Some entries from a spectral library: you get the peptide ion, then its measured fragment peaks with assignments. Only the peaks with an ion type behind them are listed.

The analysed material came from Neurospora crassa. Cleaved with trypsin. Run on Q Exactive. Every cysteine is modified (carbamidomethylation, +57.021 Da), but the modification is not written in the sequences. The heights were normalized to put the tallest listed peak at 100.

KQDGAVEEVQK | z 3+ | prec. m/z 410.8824
129.10 / 100 = y1-H2O
500.24 / 46 = b5
258.14 / 34 = y2-NH3
147.11 / 33 = y1
102.06 / 28 = Imm-E
632.32 / 24 = y5
130.09 / 23 = y1-NH3
101.07 / 18 = Imm-Q
257.16 / 17 = b2
120.08 / 17 = b2-H2O 2+
275.17 / 15 = y2
240.13 / 15 = b2-NH3
503.28 / 13 = y4
228.13 / 10 = internal-GAV
429.21 / 10 = b4
239.15 / 9 = b2-H2O
244.09 / 9 = internal-DGA
614.31 / 8 = y5-H2O
599.31 / 7 = b6
374.24 / 7 = y3
372.15 / 7 = internal-QDGA
485.27 / 4 = y4-H2O
482.23 / 4 = b5-H2O
483.22 / 4 = b5-NH3
Estimated confidence: 99%